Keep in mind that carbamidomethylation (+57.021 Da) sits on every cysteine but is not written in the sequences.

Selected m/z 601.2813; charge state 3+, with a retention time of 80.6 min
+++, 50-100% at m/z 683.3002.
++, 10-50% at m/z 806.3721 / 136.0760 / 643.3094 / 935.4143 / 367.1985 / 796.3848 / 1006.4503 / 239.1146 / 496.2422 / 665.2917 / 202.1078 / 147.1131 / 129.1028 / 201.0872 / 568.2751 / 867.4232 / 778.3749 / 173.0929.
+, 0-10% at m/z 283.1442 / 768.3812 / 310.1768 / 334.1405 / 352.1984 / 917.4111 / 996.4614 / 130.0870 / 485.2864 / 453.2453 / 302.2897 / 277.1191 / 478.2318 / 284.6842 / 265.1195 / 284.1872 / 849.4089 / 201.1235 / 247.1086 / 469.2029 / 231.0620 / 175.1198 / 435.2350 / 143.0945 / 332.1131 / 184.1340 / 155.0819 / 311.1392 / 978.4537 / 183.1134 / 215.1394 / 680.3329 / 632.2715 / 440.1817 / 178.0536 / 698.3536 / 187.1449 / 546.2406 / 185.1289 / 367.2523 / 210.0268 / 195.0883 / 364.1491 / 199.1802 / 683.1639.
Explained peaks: y1 (147.1131), y2 (310.1768), y3 (367.1985), y4 (496.2422), y5 (643.3094), y6 (806.3721), y7 (935.4143), y8 (1006.4503), b2 (239.1146), b3 (352.1984), b4 (453.2453), b5 (568.2751), b6 (683.3002), b7 (796.3848), b8 (867.4232), b9 (996.4614), y1-H2O (129.1028), y1-NH3 (130.0870), y4-H2O (478.2318), y7-H2O (917.4111), b4-H2O (435.2350), b6-H2O (665.2917), b7-H2O (778.3749), b8-H2O (849.4089), b9-H2O (978.4537), int AE-CO (173.0929), int LA (185.1289), int TI-CO (187.1449), int AE (201.0872), int TI (215.1394), int DD (231.0620), int FE (277.1191), int YF-CO (283.1442), int YF (311.1392), int FEG (334.1405), int AEY (364.1491), int EYF (440.1817), imm. Y (136.0760)
Call: HTITDDLAEYFEGYK - very strong
Mods: none | Elemental formula: C82H116N18O28 | Calculated mass: 1800.8206 Da | Matched intensity: 84% | Bond coverage: 13 of 14 | Taxon: Ectocarpus siliculosus | Neutral mass: 1800.822 Da | Stretches of unproven order: H1-T2

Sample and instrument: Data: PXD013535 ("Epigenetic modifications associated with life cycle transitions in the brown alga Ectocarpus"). The sample under study is from Ectocarpus siliculosus. Recorded for this sample: strain: Ec32; material: histones from isolated nuclei; extract: acid-extracted histones, SDS-PAGE gel band, protease digest. Proteins were subjected to digestion with trypsin. Fragmentation by HCD; spectra measured on Q Exactive HF-X.